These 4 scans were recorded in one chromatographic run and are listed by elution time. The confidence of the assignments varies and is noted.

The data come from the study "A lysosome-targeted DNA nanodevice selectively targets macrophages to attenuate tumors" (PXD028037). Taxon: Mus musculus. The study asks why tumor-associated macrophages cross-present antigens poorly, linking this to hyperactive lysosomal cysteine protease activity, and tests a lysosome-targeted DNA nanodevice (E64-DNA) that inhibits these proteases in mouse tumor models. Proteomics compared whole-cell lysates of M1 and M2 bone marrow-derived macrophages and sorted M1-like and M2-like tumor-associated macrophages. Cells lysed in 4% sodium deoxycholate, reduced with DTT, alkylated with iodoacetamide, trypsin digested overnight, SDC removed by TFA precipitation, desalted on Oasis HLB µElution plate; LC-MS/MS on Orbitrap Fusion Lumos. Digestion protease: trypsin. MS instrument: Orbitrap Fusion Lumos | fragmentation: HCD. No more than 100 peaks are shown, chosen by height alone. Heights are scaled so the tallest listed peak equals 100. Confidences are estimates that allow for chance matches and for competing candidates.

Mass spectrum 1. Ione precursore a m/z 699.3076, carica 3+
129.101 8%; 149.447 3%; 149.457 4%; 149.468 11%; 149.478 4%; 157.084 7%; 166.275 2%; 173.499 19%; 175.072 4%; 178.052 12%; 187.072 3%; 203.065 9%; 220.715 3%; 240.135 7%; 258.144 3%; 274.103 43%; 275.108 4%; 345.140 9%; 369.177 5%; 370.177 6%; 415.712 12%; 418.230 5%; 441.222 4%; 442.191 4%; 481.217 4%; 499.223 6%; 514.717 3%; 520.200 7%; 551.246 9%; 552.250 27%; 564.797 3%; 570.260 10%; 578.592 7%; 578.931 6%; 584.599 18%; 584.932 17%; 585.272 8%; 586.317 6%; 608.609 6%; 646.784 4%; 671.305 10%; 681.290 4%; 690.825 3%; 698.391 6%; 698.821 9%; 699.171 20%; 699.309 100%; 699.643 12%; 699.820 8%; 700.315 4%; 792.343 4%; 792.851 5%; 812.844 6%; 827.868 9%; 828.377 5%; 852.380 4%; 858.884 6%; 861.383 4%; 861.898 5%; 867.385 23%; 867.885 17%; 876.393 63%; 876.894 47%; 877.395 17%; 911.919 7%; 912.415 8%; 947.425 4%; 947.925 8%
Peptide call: SDAAPAASDSKPSSAEPAPSSK + a calcium ion in place of two protons (+37.947 Da) (site open) - tentative, 40%
Fragment ions:
y1-H2O+: 129.10
a2+: 175.07
internal-DA: 187.07
b2+: 203.07
internal-AAP: 240.14
b3+: 274.10
b3+ isotope: 275.11
b4+: 345.14
internal-AEPA: 369.18
y4+: 418.23
b5+: 442.19
b11++: 520.20
y6+: 586.32
b8+: 671.31
prec+++: 699.31
prec+++ isotope: 699.64
y16++: 792.34
y16++ isotope: 792.85
y17++: 827.87
y17++ isotope: 828.38
y18-H2O++: 867.39
y18-H2O++ isotope: 867.89
y18++: 876.39
y18++ isotope: 876.89
y18++ 2nd isotope: 877.40
y19++: 911.92
y19++ isotope: 912.42
y20++: 947.43
y20++ isotope: 947.93

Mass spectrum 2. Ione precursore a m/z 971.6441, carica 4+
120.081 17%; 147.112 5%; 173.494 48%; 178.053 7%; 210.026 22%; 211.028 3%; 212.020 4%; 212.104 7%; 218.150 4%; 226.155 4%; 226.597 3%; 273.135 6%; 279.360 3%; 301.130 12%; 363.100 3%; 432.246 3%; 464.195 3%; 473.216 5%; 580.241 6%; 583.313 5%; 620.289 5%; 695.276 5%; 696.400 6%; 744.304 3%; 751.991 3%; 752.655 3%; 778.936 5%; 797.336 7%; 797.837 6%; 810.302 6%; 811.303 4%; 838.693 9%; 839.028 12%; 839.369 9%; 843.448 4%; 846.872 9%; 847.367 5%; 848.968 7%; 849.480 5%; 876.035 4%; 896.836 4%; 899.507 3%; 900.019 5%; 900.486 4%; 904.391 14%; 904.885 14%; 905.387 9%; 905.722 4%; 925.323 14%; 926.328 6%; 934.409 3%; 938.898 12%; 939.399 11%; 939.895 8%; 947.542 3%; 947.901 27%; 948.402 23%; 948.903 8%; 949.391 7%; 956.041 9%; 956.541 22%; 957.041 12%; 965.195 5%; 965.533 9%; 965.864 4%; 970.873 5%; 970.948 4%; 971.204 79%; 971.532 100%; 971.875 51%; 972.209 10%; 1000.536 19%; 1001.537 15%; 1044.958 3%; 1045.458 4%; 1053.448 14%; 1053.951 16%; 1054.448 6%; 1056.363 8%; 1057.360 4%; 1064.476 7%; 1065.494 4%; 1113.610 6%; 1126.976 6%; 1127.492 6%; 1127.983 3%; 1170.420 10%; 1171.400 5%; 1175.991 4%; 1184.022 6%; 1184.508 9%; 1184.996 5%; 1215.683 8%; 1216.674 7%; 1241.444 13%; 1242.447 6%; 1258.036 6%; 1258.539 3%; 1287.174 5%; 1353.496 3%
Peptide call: HYYTFNTHPGC(+57.02)TNVDSPNFNFQANMDDDSC(+57.02)DAK picked at isotope +1 - fairly confident, 95%
Fragment ions:
imm. F: 120.08
y1+: 147.11
internal-PN: 212.10
y2+: 218.15
a2+: 273.14
b2+: 301.13
internal-DSC(+57.02): 363.10
b3+: 464.20
internal-PNFN: 473.22
y5+: 580.24
internal-PNFNF: 620.29
y6+: 695.28
b13++: 797.34
b13++ isotope: 797.84
y7+: 810.30
y7+ isotope: 811.30
b21+++: 838.69
b21+++ isotope: 839.03
b21+++ 2nd isotope: 839.37
b14++: 846.87
b14++ isotope: 847.37
b15++: 904.39
b15++ isotope: 904.89
b15++ 2nd isotope: 905.39
y8+: 925.32
y8+ isotope: 926.33
b16-H2O++: 938.90
b16-H2O++ isotope: 939.40
b16-H2O++ 2nd isotope: 939.90
b16++: 947.90
b16++ isotope: 948.40
b16++ 2nd isotope: 948.90
b18++: 1053.45
b18++ isotope: 1053.95
b18++ 2nd isotope: 1054.45
y9+: 1056.36
y9+ isotope: 1057.36
b8+: 1064.48
b19++: 1126.98
y10+: 1170.42
b20++: 1184.02
y11+: 1241.44
y11+ isotope: 1242.45

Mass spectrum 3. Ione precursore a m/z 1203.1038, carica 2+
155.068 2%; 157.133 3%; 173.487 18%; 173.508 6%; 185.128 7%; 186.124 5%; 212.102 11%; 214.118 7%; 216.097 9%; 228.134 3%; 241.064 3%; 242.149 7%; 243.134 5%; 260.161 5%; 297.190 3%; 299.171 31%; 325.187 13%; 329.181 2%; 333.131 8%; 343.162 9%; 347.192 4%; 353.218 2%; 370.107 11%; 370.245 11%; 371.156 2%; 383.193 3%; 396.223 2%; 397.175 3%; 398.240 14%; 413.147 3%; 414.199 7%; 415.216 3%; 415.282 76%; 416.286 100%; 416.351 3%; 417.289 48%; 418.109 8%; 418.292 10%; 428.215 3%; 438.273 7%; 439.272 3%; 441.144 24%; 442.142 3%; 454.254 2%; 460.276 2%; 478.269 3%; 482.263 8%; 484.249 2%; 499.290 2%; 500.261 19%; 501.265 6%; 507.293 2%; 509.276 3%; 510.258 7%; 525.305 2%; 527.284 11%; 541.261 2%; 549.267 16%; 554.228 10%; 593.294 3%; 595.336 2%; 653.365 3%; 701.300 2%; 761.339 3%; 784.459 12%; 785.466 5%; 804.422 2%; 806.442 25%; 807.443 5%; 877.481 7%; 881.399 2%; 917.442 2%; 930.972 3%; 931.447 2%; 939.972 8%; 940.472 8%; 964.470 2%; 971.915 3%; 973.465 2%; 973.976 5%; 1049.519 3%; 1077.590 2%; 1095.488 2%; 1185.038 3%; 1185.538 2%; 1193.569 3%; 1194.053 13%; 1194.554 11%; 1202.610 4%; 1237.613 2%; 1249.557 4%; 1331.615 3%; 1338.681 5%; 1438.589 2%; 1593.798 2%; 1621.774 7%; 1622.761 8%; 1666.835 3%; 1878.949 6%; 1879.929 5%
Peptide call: no reliable match

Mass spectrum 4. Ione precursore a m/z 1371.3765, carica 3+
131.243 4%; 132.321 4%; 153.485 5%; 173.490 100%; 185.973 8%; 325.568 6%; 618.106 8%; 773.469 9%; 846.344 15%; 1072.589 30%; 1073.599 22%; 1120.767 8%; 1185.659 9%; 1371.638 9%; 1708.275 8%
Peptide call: NDESSAEIPVAQETVVSETEVVLATEVVLPSDPITTLTK picked at isotope +1 - tentative, 60%
Fragment ions:
y7+: 773.47
b8+: 846.34
y10+: 1072.59
y10+ isotope: 1073.60
y11+: 1185.66